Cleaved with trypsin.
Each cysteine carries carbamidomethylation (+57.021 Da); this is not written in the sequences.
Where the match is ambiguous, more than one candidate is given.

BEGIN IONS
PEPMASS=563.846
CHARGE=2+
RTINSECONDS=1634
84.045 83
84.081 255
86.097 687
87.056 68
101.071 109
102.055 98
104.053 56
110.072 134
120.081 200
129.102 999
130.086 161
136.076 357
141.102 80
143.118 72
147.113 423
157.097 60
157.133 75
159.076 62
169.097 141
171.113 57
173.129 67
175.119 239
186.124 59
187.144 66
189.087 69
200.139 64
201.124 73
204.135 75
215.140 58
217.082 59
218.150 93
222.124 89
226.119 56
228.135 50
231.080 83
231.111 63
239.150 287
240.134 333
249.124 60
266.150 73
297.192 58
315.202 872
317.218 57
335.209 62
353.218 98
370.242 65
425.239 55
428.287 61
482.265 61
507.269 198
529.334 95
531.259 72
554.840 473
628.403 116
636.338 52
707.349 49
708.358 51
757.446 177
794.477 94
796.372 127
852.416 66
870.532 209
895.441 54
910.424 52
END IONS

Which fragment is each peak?
84.045 (immonium E-H2O), 84.081 (immonium K-NH3), 86.097 (immonium L/I), 101.071 (a1), 102.055 (immonium E), 129.102 (y1-H2O), 130.086 (y1-NH3), 141.102 (int PA-CO), 147.113 (y1), 169.097 (int PA), 187.144 (int TI-CO), 200.139 (y2-H2O), 201.124 (y2-NH3), 215.140 (int TI), 218.150 (y2), 239.150 (b2-H2O), 240.134 (b2-NH3), 297.192 (y3-H2O), 315.202 (y3), 353.218 (b3-NH3), 370.242 (b3), 428.287 (y4), 482.265 (b4-NH3), 529.334 (y5), 554.840 (parent-H2O²⁺), 628.403 (y6), 757.446 (y7), 794.477 (b7-H2O), 870.532 (y8)

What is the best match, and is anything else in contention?
QKIEVTIPAK, probability 99%

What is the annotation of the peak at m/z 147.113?
Ion y1 is the peak at m/z 147.113: the last residue (K), charge 1+.

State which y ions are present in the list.
y1, y2, y3, y4, y5, y6, y7 and y8.

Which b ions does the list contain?
b3.

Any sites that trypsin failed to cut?
1, located after K2.